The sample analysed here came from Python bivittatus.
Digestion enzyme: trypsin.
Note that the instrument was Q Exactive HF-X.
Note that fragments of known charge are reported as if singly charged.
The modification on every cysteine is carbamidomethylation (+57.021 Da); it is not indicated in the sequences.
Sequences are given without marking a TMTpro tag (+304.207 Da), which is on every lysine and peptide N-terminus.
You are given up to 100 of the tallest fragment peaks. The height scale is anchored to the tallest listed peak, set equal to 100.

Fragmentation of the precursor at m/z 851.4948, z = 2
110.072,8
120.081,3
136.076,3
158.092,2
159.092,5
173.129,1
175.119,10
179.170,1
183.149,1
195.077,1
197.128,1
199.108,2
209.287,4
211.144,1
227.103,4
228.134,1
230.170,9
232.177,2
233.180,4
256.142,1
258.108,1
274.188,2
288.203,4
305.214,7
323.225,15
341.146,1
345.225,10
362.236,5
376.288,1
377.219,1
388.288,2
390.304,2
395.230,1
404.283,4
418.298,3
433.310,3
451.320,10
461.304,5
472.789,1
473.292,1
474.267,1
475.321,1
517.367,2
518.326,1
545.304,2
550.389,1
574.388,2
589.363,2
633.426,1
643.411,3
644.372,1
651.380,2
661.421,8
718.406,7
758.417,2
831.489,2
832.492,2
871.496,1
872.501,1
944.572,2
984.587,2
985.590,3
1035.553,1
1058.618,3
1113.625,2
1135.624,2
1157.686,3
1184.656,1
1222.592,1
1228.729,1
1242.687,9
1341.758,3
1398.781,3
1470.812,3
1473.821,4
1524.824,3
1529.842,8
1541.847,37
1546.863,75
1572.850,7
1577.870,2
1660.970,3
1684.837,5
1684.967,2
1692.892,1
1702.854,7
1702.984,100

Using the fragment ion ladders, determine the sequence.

In neutral form, the 2+ precursor at m/z 851.4948 has a mass of 1700.975 Da.

y ions in order from the C-terminus, measured from water plus a proton (19.018):
y1 175.119: +156.101 = R
y2 288.203: +113.084 = L/I
y3 345.225: +57.022 = G
y4 474.267: +129.042 = E
y5 545.304: +71.037 = A
y6 644.372: +99.068 = V
y7 758.417: +114.045 = N
y8 871.496: +113.079 = L/I
y9 984.587: +113.091 = L/I
y10 1113.625: +129.038 = E
y11 1184.656: +71.031 = A
MH+ minus the last y ion: 517.33 = a gap that fits G + R, or N + V, after taking off the terminal +304.21 (order open)

Take a proton (1.007) as the start and read the b series from the N-terminus:
b1 362.236: +361.229 = G with the terminal +304.21
b2 461.304: +99.068 = V
b3 518.326: +57.022 = G
b4 589.363: +71.037 = A
b5 718.406: +129.043 = E
b6 831.489: +113.083 = L/I
b7 944.572: +113.083 = L/I
b8 1058.618: +114.046 = N
b9 1157.686: +99.068 = V
b10 1228.729: +71.043 = A

The peptide GVGAEILNVAEGIR is the match, with a theoretical mass of 1700.975 Da. The steps do not tell L from I, so the letters chosen there are not shown by the ladders.

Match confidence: 99%
Ion assignments:
m/z 158.092: y1-NH3
m/z 175.119: y1
m/z 288.203: y2
m/z 305.214: whole tag
m/z 345.225: y3
m/z 362.236: b1
m/z 433.310: a2
m/z 461.304: b2
m/z 474.267: y4
m/z 518.326: b3
m/z 545.304: y5
m/z 589.363: b4
m/z 644.372: y6
m/z 718.406: b5
m/z 758.417: y7
m/z 831.489: b6
m/z 871.496: y8
m/z 944.572: b7
m/z 984.587: y9
m/z 1058.618: b8
m/z 1113.625: y10
m/z 1157.686: b9
m/z 1184.656: y11
m/z 1228.729: b10